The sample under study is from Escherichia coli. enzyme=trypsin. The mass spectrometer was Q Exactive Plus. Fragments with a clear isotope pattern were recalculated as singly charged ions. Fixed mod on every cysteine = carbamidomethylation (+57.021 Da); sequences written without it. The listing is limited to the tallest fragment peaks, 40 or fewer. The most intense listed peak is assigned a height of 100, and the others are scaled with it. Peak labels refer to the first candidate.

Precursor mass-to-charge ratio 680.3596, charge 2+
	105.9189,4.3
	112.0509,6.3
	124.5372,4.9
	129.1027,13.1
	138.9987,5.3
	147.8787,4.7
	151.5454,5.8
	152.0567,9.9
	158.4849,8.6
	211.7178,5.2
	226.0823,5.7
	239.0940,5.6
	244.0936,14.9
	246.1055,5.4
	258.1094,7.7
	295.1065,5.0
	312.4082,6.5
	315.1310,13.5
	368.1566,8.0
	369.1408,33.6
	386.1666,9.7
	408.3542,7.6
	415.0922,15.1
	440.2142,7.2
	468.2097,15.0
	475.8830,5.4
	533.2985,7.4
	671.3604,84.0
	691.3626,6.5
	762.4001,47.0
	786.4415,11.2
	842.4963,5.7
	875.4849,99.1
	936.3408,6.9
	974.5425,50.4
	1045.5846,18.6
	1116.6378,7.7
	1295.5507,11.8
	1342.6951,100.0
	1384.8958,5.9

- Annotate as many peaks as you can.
  y8 = 875.4849, precursor-H2O++ = 671.3604, y9 = 974.5425, y7 = 762.4001, b4-NH3 = 369.1408, y10 = 1045.5846, b5-NH3 = 468.2097, b2 = 244.0936, b3 = 315.1310, y1-H2O = 129.1027, b4 = 386.1666, b4-H2O = 368.1566, internal DAA = 258.1094, y11 = 1116.6378, y6 = 691.3626, b2-H2O = 226.0823

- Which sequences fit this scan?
  - QDAAVLATEEGKK (high, 99%)

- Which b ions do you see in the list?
  b2, b3 and b4.

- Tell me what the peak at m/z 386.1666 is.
  The ion observed at m/z 386.1666 is b4. It represents the first 4 residues (QDAA), charge 1+.

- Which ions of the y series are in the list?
  y6, y7, y8, y9, y10 and y11.